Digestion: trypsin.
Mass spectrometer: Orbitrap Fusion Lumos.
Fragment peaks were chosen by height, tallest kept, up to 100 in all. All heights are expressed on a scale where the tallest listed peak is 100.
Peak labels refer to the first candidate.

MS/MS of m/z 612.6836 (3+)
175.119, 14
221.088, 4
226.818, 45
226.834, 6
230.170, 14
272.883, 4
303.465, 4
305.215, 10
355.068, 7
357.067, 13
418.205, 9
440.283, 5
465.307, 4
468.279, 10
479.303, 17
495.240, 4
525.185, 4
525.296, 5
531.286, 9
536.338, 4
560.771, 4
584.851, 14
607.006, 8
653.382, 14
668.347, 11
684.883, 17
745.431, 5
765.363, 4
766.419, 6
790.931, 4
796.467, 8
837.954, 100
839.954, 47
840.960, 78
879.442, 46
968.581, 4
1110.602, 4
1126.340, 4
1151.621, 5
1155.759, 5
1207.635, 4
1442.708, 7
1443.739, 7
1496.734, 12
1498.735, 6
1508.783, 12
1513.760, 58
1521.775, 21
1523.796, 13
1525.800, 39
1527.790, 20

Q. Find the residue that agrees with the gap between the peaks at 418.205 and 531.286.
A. The separation is 113.081, consistent with leucine or isoleucine (L/I) at residue mass 113.084.

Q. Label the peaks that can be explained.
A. 175.119 -> y1, 305.215 -> intact tag, 418.205 -> y3, 440.283 -> a1, 468.279 -> b1, 479.303 -> b3++, 525.296 -> b2, 531.286 -> y4, 584.851 -> b5++, 607.006 -> precursor-NH3+++, 653.382 -> b6++, 668.347 -> y5, 684.883 -> y9++, 765.363 -> y6-NH3, 879.442 -> y7

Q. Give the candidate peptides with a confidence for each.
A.
1. [+304.2071]-YGK[+304.2071]PNHLNER, probability 99%

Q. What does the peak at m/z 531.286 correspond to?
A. m/z 531.286 is identified as y4, representing the last 4 residues (LNER), charge 1+.

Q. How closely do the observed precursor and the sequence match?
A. Theoretical m/z 612.6839; mass error -0.5 ppm.

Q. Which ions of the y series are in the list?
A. y1, y3, y4, y5, y7 and y9.